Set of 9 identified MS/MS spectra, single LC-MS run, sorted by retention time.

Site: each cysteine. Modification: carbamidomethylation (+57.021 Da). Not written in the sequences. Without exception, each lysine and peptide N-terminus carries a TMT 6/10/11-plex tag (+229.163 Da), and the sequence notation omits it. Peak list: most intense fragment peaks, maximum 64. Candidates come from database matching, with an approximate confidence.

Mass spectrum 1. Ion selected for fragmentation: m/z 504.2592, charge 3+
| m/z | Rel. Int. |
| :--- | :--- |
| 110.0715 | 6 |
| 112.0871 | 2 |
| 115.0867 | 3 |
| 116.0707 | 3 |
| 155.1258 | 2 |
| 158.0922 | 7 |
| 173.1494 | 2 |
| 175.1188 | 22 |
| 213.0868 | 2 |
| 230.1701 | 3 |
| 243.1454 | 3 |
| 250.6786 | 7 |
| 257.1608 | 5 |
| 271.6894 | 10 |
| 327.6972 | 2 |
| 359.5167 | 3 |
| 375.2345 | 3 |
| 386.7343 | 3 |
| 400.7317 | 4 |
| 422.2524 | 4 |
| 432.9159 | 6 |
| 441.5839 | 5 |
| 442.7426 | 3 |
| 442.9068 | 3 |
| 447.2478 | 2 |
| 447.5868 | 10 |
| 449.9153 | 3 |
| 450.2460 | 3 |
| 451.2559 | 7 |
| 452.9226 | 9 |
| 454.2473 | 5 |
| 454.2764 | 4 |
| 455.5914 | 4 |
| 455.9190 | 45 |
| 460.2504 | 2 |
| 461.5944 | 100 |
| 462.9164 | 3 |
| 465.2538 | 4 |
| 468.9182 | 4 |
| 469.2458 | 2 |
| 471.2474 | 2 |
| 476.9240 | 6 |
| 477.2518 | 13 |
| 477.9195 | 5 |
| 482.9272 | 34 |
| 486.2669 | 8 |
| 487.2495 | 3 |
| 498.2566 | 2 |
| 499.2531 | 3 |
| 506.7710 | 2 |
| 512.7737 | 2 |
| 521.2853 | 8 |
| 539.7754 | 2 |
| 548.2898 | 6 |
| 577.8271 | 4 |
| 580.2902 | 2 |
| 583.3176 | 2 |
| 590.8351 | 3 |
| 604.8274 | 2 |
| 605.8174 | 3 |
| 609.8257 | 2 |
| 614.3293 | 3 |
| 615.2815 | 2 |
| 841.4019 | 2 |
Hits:
1. RREEEM[Oxidation]M[Oxidation]IR [0.90]
Elemental formula: C57[13C]4H108N19[15N]O20S2
Mass error: -2.4 ppm
Identified fragments: 175.1188 -> y1, 271.6894 -> b2²⁺, 400.7317 -> b4²⁺, 465.2538 -> b5²⁺, 158.0922 -> y1-NH3, 327.6972 -> b3-NH3²⁺, 482.9272 -> precursor-CH4SO³⁺, 498.2566 -> precursor-H2O³⁺, 112.0871 -> imm(R-NH3), 230.1701 -> whole tag

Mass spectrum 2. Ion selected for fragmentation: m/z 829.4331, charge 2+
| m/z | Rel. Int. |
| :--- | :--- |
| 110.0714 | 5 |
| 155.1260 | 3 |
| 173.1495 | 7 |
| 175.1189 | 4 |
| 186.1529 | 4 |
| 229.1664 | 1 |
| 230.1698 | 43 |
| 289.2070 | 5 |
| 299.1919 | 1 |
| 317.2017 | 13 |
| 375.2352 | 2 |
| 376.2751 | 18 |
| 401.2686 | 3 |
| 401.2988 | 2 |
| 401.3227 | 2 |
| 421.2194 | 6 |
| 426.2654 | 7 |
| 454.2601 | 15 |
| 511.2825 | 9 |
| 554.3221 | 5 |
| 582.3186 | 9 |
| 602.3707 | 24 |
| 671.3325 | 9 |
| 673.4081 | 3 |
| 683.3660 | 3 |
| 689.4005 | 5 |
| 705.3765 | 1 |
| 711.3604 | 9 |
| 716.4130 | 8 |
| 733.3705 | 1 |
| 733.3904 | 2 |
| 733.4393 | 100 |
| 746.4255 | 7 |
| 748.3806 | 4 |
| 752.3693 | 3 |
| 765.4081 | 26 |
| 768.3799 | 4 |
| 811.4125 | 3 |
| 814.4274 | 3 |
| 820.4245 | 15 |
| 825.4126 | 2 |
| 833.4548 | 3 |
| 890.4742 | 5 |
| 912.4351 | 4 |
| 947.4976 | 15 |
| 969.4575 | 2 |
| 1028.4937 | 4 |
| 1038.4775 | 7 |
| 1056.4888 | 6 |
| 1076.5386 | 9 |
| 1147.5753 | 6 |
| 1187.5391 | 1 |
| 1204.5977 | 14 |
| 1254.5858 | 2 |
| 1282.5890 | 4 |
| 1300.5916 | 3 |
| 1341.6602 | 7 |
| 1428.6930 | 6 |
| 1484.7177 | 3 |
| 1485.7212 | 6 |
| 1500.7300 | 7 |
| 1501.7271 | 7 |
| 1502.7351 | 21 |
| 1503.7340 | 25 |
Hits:
1. SHGAEGGSGSPEK [0.99]
Elemental formula: C63[13C]8H114N18[15N]2O25
Mass error: +2.6 ppm
Identified fragments: 376.2751 -> y1, 602.3707 -> y3, 689.4005 -> y4, 746.4255 -> y5, 833.4548 -> y6, 890.4742 -> y7, 947.4976 -> y8, 1076.5386 -> y9, 1147.5753 -> y10, 1204.5977 -> y11, 1341.6602 -> y12, 671.3325 -> y12²⁺, 317.2017 -> b1, 454.2601 -> b2, 511.2825 -> b3, 582.3186 -> b4, 711.3604 -> b5, 768.3799 -> b6, 912.4351 -> b8, 969.4575 -> b9, 1056.4888 -> b10, 1282.5890 -> b12, 1038.4775 -> b10-H2O, 289.2070 -> a1, 426.2654 -> a2, 554.3221 -> a4, 683.3660 -> a5, 1028.4937 -> a10, 1254.5858 -> a12, 820.4245 -> precursor-H2O²⁺, 110.0714 -> imm(H), 230.1698 -> whole tag

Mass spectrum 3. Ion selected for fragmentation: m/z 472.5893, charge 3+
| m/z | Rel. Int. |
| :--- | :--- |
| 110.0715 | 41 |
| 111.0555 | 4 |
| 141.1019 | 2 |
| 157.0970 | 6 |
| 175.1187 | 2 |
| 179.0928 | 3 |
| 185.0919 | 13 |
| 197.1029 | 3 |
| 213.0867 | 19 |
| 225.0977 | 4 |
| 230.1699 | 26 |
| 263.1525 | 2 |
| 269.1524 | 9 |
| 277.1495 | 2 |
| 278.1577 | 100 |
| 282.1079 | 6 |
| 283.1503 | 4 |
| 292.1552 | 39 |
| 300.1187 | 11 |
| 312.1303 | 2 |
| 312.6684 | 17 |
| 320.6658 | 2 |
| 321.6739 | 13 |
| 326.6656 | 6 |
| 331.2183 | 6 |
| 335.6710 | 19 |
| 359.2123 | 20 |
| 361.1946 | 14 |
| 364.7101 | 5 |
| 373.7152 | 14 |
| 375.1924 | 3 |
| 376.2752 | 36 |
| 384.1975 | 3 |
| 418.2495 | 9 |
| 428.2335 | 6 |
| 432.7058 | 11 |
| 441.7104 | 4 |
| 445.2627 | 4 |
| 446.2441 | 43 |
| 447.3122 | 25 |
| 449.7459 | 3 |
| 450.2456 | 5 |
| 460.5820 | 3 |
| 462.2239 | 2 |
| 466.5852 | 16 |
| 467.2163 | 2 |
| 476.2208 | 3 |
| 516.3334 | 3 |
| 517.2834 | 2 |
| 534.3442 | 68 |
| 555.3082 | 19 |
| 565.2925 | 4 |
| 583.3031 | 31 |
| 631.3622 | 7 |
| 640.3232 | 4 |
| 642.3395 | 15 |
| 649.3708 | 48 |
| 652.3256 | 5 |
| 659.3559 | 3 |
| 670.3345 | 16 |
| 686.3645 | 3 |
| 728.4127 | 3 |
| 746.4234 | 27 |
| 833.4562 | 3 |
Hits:
1. ESHSPDSAK [0.99]
Elemental formula: C54[13C]8H100N14[15N]2O21
Mass error: +0.2 ppm
Identified fragments: 376.2752 -> y1, 447.3122 -> y2, 534.3442 -> y3, 649.3708 -> y4, 746.4234 -> y5, 373.7152 -> y5²⁺, 833.4562 -> y6, 359.2123 -> b1, 446.2441 -> b2, 583.3031 -> b3, 292.1552 -> b3²⁺, 670.3345 -> b4, 335.6710 -> b4²⁺, 384.1975 -> b5²⁺, 441.7104 -> b6²⁺, 516.3334 -> y3-H2O, 631.3622 -> y4-H2O, 728.4127 -> y5-H2O, 364.7101 -> y5-H2O²⁺, 428.2335 -> b2-H2O, 565.2925 -> b3-H2O, 283.1503 -> b3-H2O²⁺, 652.3256 -> b4-H2O, 326.6656 -> b4-H2O²⁺, 375.1924 -> b5-H2O²⁺, 432.7058 -> b6-H2O²⁺, 476.2208 -> b7-H2O²⁺, 331.2183 -> a1, 418.2495 -> a2, 555.3082 -> a3, 642.3395 -> a4, 466.5852 -> precursor-H2O³⁺, 157.0970 -> int. SP-CO, 185.0919 -> int. SP, 197.1029 -> int. SH-CO, 213.0867 -> int. PD, 225.0977 -> int. SH, 282.1079 -> int. SPD-H2O, 300.1187 -> int. SPD, 312.1303 -> int. SHS, 110.0715 -> imm(H), 230.1699 -> whole tag

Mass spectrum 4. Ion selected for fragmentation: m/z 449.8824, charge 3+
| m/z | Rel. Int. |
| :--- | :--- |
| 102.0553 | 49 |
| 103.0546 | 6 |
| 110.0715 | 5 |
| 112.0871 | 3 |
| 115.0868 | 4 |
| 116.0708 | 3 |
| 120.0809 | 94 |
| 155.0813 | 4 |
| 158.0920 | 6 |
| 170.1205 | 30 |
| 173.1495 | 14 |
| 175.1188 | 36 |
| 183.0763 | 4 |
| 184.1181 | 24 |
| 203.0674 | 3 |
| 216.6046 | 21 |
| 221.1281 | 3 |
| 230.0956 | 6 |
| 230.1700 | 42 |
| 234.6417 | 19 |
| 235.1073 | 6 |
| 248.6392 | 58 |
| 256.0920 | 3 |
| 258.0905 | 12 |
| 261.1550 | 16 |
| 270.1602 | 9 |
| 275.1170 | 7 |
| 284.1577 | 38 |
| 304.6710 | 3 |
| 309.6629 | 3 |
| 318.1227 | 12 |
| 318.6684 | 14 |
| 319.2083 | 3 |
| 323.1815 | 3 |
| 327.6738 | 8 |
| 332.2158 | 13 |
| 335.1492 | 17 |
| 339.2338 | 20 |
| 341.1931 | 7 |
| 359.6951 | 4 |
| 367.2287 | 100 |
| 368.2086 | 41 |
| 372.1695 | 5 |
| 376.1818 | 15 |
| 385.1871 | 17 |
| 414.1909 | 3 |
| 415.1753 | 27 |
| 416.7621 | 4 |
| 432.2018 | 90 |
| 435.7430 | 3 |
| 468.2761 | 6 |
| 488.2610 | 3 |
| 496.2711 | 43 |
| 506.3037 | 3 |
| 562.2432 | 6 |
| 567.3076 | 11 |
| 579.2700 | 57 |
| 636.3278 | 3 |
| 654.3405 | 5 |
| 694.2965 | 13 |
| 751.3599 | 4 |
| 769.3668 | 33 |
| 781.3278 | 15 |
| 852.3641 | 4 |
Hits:
1. HEASDFPCR [0.99]
Elemental formula: C54[13C]4H87N16[15N]O18S
Mass error: +1.0 ppm
Identified fragments: 175.1188 -> y1, 335.1492 -> y2, 432.2018 -> y3, 216.6046 -> y3²⁺, 579.2700 -> y4, 694.2965 -> y5, 781.3278 -> y6, 852.3641 -> y7, 367.2287 -> b1, 184.1181 -> b1²⁺, 496.2711 -> b2, 248.6392 -> b2²⁺, 567.3076 -> b3, 284.1577 -> b3²⁺, 654.3405 -> b4, 327.6738 -> b4²⁺, 769.3668 -> b5, 385.1871 -> b5²⁺, 158.0920 -> y1-NH3, 318.1227 -> y2-NH3, 414.1909 -> y3-H2O, 415.1753 -> y3-NH3, 562.2432 -> y4-NH3, 636.3278 -> b4-H2O, 318.6684 -> b4-H2O²⁺, 751.3599 -> b5-H2O, 376.1818 -> b5-H2O²⁺, 339.2338 -> a1, 468.2761 -> a2, 203.0674 -> int. SD, 230.0956 -> int. PC-CO, 258.0905 -> int. PC, 102.0553 -> imm(E), 110.0715 -> imm(H), 112.0871 -> imm(R-NH3), 120.0809 -> imm(F), 230.1700 -> whole tag

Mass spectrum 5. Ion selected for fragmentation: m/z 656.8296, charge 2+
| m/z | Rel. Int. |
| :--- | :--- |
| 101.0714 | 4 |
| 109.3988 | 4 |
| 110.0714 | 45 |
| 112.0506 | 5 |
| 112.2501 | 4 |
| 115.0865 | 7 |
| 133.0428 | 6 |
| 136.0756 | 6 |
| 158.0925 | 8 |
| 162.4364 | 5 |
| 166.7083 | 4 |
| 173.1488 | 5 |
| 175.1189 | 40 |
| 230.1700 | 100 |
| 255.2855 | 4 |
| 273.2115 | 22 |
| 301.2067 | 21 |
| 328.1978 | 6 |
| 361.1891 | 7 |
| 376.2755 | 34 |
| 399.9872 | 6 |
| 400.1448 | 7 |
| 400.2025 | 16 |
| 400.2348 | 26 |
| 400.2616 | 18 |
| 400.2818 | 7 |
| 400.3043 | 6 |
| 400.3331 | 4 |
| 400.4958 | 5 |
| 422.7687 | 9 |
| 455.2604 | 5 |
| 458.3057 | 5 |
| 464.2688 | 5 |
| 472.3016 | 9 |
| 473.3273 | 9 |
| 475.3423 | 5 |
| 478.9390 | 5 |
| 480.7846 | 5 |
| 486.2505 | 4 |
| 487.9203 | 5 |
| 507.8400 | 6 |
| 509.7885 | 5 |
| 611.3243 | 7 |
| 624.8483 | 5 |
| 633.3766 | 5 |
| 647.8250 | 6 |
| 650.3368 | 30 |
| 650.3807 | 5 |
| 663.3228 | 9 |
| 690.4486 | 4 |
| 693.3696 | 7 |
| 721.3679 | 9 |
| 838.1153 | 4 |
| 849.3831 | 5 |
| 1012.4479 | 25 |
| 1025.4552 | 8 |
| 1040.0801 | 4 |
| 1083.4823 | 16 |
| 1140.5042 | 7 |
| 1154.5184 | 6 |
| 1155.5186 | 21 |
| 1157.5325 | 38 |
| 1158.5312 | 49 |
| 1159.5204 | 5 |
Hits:
1. AYGEACSGIR [0.99]
Elemental formula: C52[13C]4H90N15[15N]O18S
Mass error: +0.2 ppm
Identified fragments: 175.1189 -> y1, 663.3228 -> y6, 849.3831 -> y8, 1012.4479 -> y9, 301.2067 -> b1, 464.2688 -> b2, 650.3368 -> b4, 721.3679 -> b5, 1025.4552 -> b8, 158.0925 -> y1-NH3, 328.1978 -> y3-NH3, 273.2115 -> a1, 647.8250 -> precursor-H2O²⁺, 133.0428 -> imm(C(cam)), 136.0756 -> imm(Y), 230.1700 -> whole tag

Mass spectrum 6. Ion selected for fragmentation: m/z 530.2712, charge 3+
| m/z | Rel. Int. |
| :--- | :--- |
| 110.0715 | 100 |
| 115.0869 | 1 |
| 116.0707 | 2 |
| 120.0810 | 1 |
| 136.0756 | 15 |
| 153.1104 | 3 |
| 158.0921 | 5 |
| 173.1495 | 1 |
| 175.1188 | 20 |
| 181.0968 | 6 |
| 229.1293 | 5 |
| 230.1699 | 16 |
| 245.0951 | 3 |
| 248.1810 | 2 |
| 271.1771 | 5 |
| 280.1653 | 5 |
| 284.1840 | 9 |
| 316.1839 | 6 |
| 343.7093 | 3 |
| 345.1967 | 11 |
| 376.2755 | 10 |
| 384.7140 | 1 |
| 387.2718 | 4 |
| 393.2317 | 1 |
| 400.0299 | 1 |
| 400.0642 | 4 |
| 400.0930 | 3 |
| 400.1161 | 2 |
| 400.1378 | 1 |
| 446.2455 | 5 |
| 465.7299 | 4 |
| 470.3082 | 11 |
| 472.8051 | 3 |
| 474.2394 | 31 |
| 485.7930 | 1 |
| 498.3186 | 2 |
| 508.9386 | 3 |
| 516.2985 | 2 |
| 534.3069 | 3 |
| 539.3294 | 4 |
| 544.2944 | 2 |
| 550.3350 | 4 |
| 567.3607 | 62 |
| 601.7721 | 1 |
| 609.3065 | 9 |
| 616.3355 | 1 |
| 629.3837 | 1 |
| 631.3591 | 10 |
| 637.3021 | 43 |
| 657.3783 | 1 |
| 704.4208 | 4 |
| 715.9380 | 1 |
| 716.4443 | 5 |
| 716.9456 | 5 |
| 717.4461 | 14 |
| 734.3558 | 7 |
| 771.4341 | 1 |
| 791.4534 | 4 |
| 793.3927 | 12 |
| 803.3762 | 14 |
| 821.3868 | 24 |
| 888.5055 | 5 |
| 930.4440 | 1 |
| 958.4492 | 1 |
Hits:
1. DEYPSHPM[Oxidation]VLR [0.99]
Elemental formula: C67[13C]4H110N17[15N]O21S
Mass error: -0.0 ppm
Identified fragments: 175.1188 -> y1, 387.2718 -> y3, 534.3069 -> y4, 631.3591 -> y5, 316.1839 -> y5²⁺, 384.7140 -> y6²⁺, 345.1967 -> b1, 474.2394 -> b2, 637.3021 -> b3, 734.3558 -> b4, 821.3868 -> b5, 958.4492 -> b6, 601.7721 -> b8²⁺, 158.0921 -> y1-NH3, 271.1771 -> y2-NH3, 470.3082 -> y4-CH4SO, 516.2985 -> y4-H2O, 567.3607 -> y5-CH4SO, 284.1840 -> y5-CH4SO²⁺, 704.4208 -> y6-CH4SO, 791.4534 -> y7-CH4SO, 888.5055 -> y8-CH4SO, 803.3762 -> b5-H2O, 446.2455 -> a2, 609.3065 -> a3, 793.3927 -> a5, 508.9386 -> precursor-CH4SO³⁺, 245.0951 -> int. PM[Oxidation], 110.0715 -> imm(H), 136.0756 -> imm(Y), 230.1699 -> whole tag

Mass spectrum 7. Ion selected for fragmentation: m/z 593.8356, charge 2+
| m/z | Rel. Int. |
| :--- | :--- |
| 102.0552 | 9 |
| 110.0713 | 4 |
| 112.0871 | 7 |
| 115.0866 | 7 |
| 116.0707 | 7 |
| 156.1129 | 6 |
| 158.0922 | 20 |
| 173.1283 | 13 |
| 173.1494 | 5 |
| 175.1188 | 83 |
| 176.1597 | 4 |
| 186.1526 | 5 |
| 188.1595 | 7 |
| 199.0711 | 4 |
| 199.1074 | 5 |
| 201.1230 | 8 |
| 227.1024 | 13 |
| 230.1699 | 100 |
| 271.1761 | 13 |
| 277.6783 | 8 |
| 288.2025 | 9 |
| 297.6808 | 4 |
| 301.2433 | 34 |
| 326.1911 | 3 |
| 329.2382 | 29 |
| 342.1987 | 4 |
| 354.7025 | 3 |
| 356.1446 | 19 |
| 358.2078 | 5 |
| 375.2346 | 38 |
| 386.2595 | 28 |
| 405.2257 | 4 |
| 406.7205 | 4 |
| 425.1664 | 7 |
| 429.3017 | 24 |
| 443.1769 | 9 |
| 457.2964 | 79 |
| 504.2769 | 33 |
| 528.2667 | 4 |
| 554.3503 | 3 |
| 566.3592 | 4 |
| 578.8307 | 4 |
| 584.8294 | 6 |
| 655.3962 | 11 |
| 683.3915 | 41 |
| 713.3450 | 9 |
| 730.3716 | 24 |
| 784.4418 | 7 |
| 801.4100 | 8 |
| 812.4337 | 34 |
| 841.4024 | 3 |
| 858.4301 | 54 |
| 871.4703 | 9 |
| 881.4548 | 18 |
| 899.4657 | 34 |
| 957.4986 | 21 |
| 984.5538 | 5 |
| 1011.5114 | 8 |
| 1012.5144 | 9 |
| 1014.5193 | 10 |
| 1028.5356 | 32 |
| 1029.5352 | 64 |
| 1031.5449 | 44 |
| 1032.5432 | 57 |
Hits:
1. VGAPEESIR [0.99]
Elemental formula: C48[13C]4H88N13[15N]O17
Mass error: +0.8 ppm
Identified fragments: 175.1188 -> y1, 288.2025 -> y2, 375.2346 -> y3, 504.2769 -> y4, 730.3716 -> y6, 801.4100 -> y7, 858.4301 -> y8, 329.2382 -> b1, 386.2595 -> b2, 457.2964 -> b3, 554.3503 -> b4, 683.3915 -> b5, 812.4337 -> b6, 899.4657 -> b7, 158.0922 -> y1-NH3, 271.1761 -> y2-NH3, 358.2078 -> y3-NH3, 713.3450 -> y6-NH3, 841.4024 -> y8-NH3, 881.4548 -> b7-H2O, 301.2433 -> a1, 429.3017 -> a3, 655.3962 -> a5, 784.4418 -> a6, 871.4703 -> a7, 584.8294 -> precursor-H2O²⁺, 173.1283 -> int. SI-CO, 199.1074 -> int. PE-CO, 201.1230 -> int. SI, 227.1024 -> int. PE, 356.1446 -> int. PEE, 443.1769 -> int. PEES, 102.0552 -> imm(E), 112.0871 -> imm(R-NH3), 230.1699 -> whole tag

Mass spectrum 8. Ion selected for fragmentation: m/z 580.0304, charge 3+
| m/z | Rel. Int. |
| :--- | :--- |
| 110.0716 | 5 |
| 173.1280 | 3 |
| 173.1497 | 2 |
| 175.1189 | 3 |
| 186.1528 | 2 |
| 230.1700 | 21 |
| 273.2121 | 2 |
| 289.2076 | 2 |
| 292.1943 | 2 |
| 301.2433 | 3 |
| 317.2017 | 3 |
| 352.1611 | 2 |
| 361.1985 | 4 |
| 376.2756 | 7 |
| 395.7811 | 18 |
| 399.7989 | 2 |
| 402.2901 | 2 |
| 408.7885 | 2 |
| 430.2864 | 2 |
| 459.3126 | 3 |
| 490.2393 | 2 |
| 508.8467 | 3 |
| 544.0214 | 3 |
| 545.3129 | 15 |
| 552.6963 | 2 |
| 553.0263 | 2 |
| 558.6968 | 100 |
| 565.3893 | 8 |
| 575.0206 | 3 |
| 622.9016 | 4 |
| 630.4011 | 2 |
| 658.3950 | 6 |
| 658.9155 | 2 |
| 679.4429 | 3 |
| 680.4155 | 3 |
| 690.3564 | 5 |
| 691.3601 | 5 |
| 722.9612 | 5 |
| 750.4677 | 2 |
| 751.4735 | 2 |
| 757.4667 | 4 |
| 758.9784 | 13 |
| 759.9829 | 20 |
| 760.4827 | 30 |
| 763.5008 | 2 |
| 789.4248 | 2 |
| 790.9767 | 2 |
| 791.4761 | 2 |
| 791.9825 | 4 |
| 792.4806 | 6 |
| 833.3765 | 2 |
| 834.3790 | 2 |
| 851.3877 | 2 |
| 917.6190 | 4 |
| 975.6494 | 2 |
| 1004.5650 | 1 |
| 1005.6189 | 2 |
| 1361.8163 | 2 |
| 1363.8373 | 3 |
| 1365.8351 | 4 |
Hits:
1. SLDLVTM[Oxidation]KK [0.90]
Elemental formula: C69[13C]12H143N14[15N]3O21S
Mass error: +0.9 ppm
Identified fragments: 376.2756 -> y1, 317.2017 -> b1, 430.2864 -> b2, 545.3129 -> b3, 658.3950 -> b4, 757.4667 -> b5, 917.6190 -> y4-CH4SO, 289.2076 -> a1, 402.2901 -> a2, 630.4011 -> a4, 558.6968 -> precursor-CH4SO³⁺, 230.1700 -> whole tag

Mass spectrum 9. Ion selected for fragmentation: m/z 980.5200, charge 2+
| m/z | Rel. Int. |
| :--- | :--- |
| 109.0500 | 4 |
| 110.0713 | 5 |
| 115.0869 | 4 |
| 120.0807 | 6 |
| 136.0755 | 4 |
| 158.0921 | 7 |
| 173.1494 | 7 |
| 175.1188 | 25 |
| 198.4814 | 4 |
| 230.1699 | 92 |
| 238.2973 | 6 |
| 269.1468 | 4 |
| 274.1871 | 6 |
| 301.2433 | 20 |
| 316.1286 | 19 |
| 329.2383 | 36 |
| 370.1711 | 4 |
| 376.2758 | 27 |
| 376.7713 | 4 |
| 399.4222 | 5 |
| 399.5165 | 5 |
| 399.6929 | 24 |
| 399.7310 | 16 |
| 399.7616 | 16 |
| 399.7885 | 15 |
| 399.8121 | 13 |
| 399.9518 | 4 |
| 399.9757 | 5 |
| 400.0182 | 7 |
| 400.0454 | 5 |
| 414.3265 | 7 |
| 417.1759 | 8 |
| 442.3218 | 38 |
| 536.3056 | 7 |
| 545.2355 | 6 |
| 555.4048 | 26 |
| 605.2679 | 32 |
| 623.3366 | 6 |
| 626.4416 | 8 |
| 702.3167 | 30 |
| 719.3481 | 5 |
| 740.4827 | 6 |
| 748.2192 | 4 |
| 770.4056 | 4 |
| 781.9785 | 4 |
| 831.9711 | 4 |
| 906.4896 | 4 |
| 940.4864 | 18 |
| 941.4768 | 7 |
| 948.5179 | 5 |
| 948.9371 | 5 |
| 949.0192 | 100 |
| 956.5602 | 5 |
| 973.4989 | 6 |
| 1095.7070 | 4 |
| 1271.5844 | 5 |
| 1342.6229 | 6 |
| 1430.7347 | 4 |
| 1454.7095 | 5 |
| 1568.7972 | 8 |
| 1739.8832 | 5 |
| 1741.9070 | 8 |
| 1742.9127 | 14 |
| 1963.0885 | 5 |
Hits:
1. VLLANTDM[Oxidation]SFSCK [0.99]
Elemental formula: C79[13C]8H144N18[15N]2O26S2
Mass error: +2.2 ppm
Identified fragments: 376.2758 -> y1, 536.3056 -> y2, 623.3366 -> y3, 770.4056 -> y4, 329.2383 -> b1, 442.3218 -> b2, 555.4048 -> b3, 626.4416 -> b4, 740.4827 -> b5, 956.5602 -> b7, 1454.7095 -> y11-CH4SO, 301.2433 -> a1, 414.3265 -> a2, 948.5179 -> precursor-CH4SO²⁺, 120.0807 -> imm(F), 230.1699 -> whole tag

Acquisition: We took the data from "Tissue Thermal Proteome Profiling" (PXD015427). This sample is of Rattus norvegicus origin. For digestion, trypsin was used. Which instrument and fragmentation? Q Exactive and HCD.